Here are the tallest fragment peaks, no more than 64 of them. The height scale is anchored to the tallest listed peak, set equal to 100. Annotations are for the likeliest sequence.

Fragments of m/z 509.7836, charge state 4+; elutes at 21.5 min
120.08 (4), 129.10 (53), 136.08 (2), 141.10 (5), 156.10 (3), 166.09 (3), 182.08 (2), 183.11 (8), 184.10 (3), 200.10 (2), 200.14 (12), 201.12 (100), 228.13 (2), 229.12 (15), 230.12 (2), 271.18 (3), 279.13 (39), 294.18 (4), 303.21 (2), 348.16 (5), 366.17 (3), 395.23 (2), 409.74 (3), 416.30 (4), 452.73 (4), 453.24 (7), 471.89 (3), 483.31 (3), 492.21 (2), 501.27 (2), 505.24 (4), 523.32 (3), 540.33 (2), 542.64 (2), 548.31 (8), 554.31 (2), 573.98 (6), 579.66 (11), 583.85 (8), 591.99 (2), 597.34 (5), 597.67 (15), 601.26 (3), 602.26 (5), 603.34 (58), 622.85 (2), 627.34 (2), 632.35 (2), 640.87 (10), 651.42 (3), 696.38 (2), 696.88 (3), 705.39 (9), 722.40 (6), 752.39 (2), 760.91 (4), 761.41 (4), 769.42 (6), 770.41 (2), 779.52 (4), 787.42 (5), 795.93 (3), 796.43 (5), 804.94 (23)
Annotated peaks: 166.09 (y1); 294.18 (y2); 395.23 (y3); 523.32 (y4); 651.42 (y5); 779.52 (y6); 483.31 (y8²⁺); 540.33 (y9²⁺); 583.85 (y10²⁺); 640.87 (y11²⁺); 705.39 (y12²⁺); 769.42 (y13²⁺); 804.94 (y14²⁺); 579.66 (y15³⁺); 603.34 (y16³⁺); 229.12 (b2); 632.35 (y11-NH3²⁺); 696.38 (y12-H2O²⁺); 696.88 (y12-NH3²⁺); 760.91 (y13-NH3²⁺); 795.93 (y14-H2O²⁺); 796.43 (y14-NH3²⁺); 201.12 (a2); 200.10 (int AQ); 200.14 (int AK); 271.18 (int AKA); 120.08 (immonium F); 761.41 (y13-NH3²⁺ M+1)
Ranked matches:
- DLAKAQENSNSVKKKTKF | 99%
PTMs: none
Molecular formula: C88H150N26O29
Calculated monoisotopic mass: 2035.1062 Da
Error: -0.4 ppm
Share of listed intensity explained: 58%
Protein's organism: Homo sapiens

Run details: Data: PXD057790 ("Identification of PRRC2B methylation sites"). Organism(s): Homo sapiens. Recorded for this sample: strain: HEK 293T; extract: chymotrypsin digest. The peptides come from proteins digested with chymotrypsin. Acquisition details: instrument Q Exactive, fragmentation HCD.